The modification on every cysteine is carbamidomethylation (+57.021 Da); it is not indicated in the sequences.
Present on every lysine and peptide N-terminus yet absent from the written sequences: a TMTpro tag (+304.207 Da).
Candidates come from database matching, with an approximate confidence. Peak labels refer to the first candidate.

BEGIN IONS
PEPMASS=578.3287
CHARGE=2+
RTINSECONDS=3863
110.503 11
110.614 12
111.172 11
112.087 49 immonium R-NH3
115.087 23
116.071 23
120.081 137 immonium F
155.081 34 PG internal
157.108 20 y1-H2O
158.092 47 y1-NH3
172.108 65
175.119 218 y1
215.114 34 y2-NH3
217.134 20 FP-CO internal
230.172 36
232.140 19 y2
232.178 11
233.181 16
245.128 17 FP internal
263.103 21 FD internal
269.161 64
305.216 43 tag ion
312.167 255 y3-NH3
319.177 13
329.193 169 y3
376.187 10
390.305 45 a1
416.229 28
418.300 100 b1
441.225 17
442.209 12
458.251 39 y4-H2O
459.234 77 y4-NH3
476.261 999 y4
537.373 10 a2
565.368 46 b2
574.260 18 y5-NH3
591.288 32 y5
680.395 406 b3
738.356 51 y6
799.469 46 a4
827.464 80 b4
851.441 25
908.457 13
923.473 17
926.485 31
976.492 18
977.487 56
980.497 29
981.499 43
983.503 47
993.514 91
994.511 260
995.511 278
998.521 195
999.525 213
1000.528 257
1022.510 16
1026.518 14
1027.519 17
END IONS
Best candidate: LFDFPGR
Confidence: 0.99
Could also be: none in contention
Chemical formula: C49[13C]7H83N11[15N]2O13 | Precursor mass error: +1.7 ppm | Share of listed intensity explained: 61%

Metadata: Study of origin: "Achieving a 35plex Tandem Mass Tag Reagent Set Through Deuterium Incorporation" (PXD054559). This sample is of Homo sapiens origin. The study extends TMTpro isobaric tagging to a 35-plex set by adding deuterium-containing reporter variants, normalising non-deuterated and deuterated channels as separate sub-plexes joined by a bridge channel. The approach was applied to compare protein expression between human cell lines and to a cysteine chemoproteomics experiment for compounds binding Pin1 cysteine-113. Sample details: material: cells. Protein cleavage by trypsin. Fragmentation used: HCD.